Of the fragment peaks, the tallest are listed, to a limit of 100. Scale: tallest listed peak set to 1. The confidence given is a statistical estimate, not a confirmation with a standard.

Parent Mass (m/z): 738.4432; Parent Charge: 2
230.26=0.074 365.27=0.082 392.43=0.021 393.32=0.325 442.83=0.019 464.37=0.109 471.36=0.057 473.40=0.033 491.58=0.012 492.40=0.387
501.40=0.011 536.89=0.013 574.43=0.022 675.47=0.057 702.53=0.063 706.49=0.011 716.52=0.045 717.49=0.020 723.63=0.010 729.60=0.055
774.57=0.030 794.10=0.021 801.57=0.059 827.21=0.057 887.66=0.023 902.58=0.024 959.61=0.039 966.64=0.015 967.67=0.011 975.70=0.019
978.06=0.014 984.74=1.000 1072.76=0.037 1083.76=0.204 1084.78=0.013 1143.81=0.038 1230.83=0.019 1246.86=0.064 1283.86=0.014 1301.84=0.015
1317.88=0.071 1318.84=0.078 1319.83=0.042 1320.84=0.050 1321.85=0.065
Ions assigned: {"574.43": "y6", "675.47": "y7", "774.57": "y8", "887.66": "y9", "984.74": "y10", "1083.76": "y11", "393.32": "b1", "492.40": "b2", "702.53": "b4", "801.57": "b5", "902.58": "b6", "959.61": "b7", "1072.76": "b8", "1143.81": "b9", "1230.83": "b10", "1301.84": "b11", "966.64": "y10-H2O", "1283.86": "b11-H2O", "365.27": "a1", "464.37": "a2", "729.60": "precursor-H2O²⁺", "1084.78": "y11 13C"}
Top hit: [+229.1629]-YVPLVTGLASAR
ID confidence: 99%
Elemental formula: C65[13C]4H115N16[15N]O18
Calculated mass: 1474.8711 Da
Bond coverage: 11 of 11
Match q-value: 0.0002
From protein: F-box only protein 38 (FBXO38, Q6PIJ6)
Organism: Homo sapiens
Precursor neutral mass: 1474.872 Da
Residues the ladder does not order: none

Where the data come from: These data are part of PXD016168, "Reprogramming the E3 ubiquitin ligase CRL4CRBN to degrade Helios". This one is from Homo sapiens. Conditions of this sample: run type: fraction series; strain: Jurkat; material: cells; health: T-cell acute lymphoblastic leukemia cell line; time: 4 hours; tmt channels: vehicle (DMSO) x3, ALV1 1 µM, ALV2 1 µM; fraction: 16. The protein sample was treated with trypsin for digestion. Recorded with CID fragmentation (instrument: Orbitrap Fusion Lumos). Fragment m/z values are accurate only to about 0.5.